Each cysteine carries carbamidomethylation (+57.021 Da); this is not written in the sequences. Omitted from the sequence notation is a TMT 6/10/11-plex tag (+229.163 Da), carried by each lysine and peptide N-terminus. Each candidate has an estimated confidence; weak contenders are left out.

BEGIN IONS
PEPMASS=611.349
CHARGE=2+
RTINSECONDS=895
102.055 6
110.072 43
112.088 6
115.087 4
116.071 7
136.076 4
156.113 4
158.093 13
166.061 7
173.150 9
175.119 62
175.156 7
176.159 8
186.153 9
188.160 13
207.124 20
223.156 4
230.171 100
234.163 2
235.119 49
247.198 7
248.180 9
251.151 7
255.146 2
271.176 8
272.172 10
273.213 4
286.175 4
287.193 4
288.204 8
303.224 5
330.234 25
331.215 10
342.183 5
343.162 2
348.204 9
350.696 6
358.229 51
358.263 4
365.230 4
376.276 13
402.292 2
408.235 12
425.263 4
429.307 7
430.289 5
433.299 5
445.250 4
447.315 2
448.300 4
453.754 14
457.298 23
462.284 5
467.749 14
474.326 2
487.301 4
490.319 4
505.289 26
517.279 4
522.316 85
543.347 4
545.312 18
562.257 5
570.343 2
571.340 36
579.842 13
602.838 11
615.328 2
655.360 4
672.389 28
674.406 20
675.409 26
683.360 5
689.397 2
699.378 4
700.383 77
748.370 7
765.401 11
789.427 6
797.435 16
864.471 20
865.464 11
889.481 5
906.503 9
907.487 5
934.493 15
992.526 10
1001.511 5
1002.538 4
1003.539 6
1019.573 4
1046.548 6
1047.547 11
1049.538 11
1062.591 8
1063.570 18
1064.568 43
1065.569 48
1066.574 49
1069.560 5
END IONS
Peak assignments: 175.119 = y(1) +R | 288.204 = y(2) +I | 425.263 = y(3) +H | 522.316 = y(4) +P | 765.401 = y(6) +NE | 864.471 = y(7) +V | 358.229 = b(1) +Q | 457.298 = b(2) +V | 571.340 = b(3) +N | 700.383 = b(4) +E | 797.435 = b(5) +P | 934.493 = b(6) +H | 467.749 = b(6) 2+ | 158.093 = y(1)-NH3 | 271.176 = y(2)-NH3 | 408.235 = y(3)-NH3 | 505.289 = y(4)-NH3 | 748.370 = y(6)-NH3 | 683.360 = b(4)-NH3 | 330.234 = a(1) | 429.307 = a(2) | 543.347 = a(3) | 672.389 = a(4) | 906.503 = a(6) | 602.838 = parent-NH3 2+ | 207.124 = PH-CO internal | 223.156 = HI-CO internal | 235.119 = PH internal | 251.151 = HI internal | 343.162 = VNE internal | 348.204 = PHI internal | 102.055 = E immonium | 110.072 = H immonium | 112.088 = R-NH3 immonium | 230.171 = intact tag
What it could be: {"QVNEPHIR": 0.99}
Monoisotopic mass: 1220.6829 Da
Share of listed intensity explained: 59%
Protein match: Collagen alpha-1(VI) chain (COL6A1, P12109)
Protein positions: 977-984

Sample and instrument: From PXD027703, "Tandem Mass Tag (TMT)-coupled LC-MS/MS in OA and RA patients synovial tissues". The sample was prepared from Homo sapiens. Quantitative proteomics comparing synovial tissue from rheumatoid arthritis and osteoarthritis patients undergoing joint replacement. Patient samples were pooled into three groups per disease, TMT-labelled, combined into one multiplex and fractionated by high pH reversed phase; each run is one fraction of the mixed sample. Sample details: run type: fraction series; material: synovial tissue; mixed groups: rheumatoid arthritis pools and osteoarthritis pools; extract: high pH reversed-phase peptide fraction. Protein digestion was performed with trypsin. Instrument used: Q Exactive. Fragmentation used: HCD.